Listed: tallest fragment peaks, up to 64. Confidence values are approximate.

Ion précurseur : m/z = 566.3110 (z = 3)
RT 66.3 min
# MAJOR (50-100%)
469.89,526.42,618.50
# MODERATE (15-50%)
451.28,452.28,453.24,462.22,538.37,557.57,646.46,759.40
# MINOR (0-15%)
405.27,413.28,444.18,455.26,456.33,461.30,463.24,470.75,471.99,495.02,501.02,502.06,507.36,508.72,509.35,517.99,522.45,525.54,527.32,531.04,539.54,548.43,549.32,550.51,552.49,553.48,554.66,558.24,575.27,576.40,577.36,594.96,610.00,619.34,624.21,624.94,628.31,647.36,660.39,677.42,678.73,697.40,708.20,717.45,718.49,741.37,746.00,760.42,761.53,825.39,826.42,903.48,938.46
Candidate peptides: {"[TMTpro]-EYNNLLALGTER": "very high, 99%"}
Modifications: a TMTpro tag on the N-terminus | Error: -0.3 ppm | Matched intensity: 51% | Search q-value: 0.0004 | Protein match: Liprin-alpha-2 (PPFIA2, O75334) | Organism: Homo sapiens
Peak identities: y3 = 405.27; y4-H2O = 444.18; y4 = 462.22; y4 isotope = 463.24; b5++ = 469.89; b6++ = 526.42; y5-NH3 = 558.24; y5 = 575.27; y5 isotope = 576.40; b8++ = 618.50; y6 = 646.46; y6 isotope = 647.36; b10++ = 697.40; y7 = 759.40; y7 isotope = 760.42; b4 = 825.39; b4 isotope = 826.42; b5 = 938.46

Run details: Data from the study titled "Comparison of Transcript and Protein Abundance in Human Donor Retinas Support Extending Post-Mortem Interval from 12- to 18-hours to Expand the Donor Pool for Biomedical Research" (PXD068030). Sample from Homo sapiens. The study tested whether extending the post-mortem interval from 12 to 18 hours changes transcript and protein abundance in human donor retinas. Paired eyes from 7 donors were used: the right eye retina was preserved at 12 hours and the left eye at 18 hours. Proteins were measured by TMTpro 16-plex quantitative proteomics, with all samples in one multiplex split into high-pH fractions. Experimental condition: material: retina (macular punch inferior to fovea); mixed in multiplex: post-mortem interval 12 h and 18 h, 7 donors; fraction: high pH fraction 26% acetonitrile. The enzyme used for digestion was trypsin. Instrument = Orbitrap Eclipse; fragmentation = CID. The fragment scans are low resolution (about ±0.5 m/z).